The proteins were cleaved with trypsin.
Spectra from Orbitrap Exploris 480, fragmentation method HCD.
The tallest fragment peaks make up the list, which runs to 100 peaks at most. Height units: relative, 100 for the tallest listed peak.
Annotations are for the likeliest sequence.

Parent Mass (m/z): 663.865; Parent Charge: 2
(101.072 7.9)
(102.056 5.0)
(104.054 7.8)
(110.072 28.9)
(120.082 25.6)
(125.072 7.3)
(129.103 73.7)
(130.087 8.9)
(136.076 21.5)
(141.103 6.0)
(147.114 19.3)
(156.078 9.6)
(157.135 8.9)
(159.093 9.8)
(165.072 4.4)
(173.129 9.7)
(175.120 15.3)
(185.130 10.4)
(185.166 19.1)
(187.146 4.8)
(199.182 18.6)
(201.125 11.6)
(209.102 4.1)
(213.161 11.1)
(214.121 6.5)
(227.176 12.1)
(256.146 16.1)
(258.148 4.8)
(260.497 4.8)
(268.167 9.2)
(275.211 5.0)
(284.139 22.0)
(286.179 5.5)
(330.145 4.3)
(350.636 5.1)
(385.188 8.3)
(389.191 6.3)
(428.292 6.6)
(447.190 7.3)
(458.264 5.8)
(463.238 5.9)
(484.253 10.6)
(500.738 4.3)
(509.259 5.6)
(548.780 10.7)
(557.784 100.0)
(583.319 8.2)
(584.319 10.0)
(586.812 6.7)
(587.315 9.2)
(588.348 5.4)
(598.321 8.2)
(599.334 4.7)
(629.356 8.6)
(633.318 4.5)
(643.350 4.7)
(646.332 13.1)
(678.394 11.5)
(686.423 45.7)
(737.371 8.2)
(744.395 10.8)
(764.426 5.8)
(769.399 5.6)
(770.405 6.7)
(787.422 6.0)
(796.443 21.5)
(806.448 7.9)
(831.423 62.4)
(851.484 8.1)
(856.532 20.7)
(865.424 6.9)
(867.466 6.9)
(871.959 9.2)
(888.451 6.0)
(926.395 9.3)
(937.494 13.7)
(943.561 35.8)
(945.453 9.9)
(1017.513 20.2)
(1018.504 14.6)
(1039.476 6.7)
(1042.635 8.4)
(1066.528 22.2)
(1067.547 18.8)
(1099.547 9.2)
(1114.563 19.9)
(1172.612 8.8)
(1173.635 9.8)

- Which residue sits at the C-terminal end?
  Lysine, written K.

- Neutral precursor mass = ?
  In daltons, 1325.715, from (m/z − 1.00728) × 2.

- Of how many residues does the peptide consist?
  The peptide is 12 residues long.

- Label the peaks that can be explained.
  557.78 = y10^2; 129.10 = y1-H2O; 831.42 = y8; 1017.51 = y9; 1114.56 = y10; 147.11 = y1; 185.17 = a2; 213.16 = b2; 744.40 = y7; 548.78 = y10-H2O^2; 159.09 = imm(W); 130.09 = y1-NH3; 629.36 = y6; 583.32 = b5; 428.29 = y4; 509.26 = y9^2; 500.74 = y9-NH3^2

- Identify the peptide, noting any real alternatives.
  VLPWSDSNPALK
Confidence: 99%
Likely co-fragmented peptide: LATVSGIPLTTVR, 2+, precursor 664.41. Ions: 175.12 = y1; 185.13 = b2; 286.18 = b3; 686.42 = y6; 856.53 = y8; 943.56 = y9; 1042.64 = y10